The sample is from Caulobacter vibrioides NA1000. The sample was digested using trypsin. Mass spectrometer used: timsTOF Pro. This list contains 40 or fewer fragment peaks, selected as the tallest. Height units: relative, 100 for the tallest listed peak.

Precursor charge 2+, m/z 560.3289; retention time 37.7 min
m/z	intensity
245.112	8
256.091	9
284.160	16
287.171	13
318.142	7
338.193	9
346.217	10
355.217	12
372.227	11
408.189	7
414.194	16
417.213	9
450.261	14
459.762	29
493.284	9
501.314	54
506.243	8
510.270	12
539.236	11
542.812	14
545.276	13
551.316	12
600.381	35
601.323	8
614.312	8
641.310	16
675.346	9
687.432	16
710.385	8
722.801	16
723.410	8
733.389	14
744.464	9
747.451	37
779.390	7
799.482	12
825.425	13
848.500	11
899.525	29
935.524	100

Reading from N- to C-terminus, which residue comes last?
The residue is arginine (R).

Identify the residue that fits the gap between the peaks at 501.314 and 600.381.
Here the gap is 99.067, a match for valine (V) with its residue mass of 99.068.

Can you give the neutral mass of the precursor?
The m/z less the proton mass (1.00728), all multiplied by 2, is 1118.643 Da.

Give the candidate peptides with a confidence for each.
LASTFVGLGVR
Confidence: firm

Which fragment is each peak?
- 935.524: y9
- 501.314: y5
- 747.451: y7
- 600.381: y6
- 848.500: y8

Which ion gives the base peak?
The signal at m/z 935.524 corresponds to y9, namely the last 9 residues (STFVGLGVR), charge 1+.

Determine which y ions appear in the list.
y5, y6, y7, y8 and y9.

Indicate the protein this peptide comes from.
GTP 3',8-cyclase (moaA, Q9AC48), residues 71 to 81.